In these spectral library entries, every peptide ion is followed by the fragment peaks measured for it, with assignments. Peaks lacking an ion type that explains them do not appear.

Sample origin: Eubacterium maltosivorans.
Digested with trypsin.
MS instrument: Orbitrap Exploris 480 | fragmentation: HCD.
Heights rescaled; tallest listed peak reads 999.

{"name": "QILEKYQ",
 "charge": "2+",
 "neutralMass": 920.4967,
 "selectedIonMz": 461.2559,
 "ms2": {"129.0654": [259, "y1-H2O"], "136.0761": [242, "Y immonium"], "147.0770": [599, "y1"], "214.1548": [889, "a2"], "224.1401": [294, "b2-H2O"], "243.1340": [207, "internal LE"], "310.1395": [372, "y2"], "340.6818": [260, "y5++"], "371.2302": [263, "internal LEK"], "421.2112": [302, "y3-NH3"], "438.2348": [457, "y3"], "452.2507": [999, "precursor-H2O++"], "534.2941": [451, "internal LEKY"], "549.2650": [267, "y4-H2O"], "567.2725": [784, "y4"], "680.3615": [902, "y5"]}}
Conf.: near certain, 99%

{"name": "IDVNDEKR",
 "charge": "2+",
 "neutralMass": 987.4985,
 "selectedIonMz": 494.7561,
 "ms2": {"175.1192": [146, "y1"], "201.1228": [212, "a2"], "229.1182": [355, "b2"], "331.1679": [224, "y5++"], "380.7013": [233, "y6++"], "438.2127": [377, "y7++"], "547.2827": [271, "y4"], "644.2908": [168, "y5-NH3"], "661.3232": [611, "y5"], "760.3974": [668, "y6"], "875.4190": [999, "y7"]}}
Conf.: near certain, 99%